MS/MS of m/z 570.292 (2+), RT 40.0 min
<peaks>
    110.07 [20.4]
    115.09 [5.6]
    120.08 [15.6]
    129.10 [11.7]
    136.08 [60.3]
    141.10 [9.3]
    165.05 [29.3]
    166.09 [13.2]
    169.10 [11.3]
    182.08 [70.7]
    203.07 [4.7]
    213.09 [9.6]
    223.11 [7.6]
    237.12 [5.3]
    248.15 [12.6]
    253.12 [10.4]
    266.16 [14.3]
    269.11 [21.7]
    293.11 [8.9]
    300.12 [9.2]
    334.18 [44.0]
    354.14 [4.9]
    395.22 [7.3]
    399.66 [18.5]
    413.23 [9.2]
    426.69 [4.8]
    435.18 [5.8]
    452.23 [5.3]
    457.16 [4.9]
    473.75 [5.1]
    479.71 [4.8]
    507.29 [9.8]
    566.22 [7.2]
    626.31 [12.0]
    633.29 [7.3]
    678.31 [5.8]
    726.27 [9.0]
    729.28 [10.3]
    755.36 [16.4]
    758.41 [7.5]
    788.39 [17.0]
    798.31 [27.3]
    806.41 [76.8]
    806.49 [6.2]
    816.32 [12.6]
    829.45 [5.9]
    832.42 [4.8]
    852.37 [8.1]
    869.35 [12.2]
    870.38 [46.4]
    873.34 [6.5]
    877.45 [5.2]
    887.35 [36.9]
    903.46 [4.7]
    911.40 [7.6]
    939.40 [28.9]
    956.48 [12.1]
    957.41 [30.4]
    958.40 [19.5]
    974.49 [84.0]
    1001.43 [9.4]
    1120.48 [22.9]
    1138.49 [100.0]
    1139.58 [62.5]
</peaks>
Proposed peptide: KKYSPSDPAF (90%)
Mods: none
Theoretical neutral mass: 1138.5659 Da
Share of listed intensity explained: 36%
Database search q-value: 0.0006
Species: Homo sapiens
Precursor neutral mass: 1138.569 Da
Residues whose order the peaks leave open: K1-S4, P5-D7
Identified fragments: immonium F 120.08, immonium Y 136.08, y1 166.09, y2 237.12, internal-PSD 300.12, y3 334.18, b8²⁺ 452.23, b4 507.29, y6 633.29, b7-H2O 788.39, b7 806.41, b8 903.46, b9-H2O 956.48, b9 974.49, precursor 1139.58

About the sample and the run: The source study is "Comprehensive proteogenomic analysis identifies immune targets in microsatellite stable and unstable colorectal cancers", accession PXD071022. Organism of origin: Homo sapiens. Digestion enzyme: none used. Mass spectrometer: Orbitrap Ascend.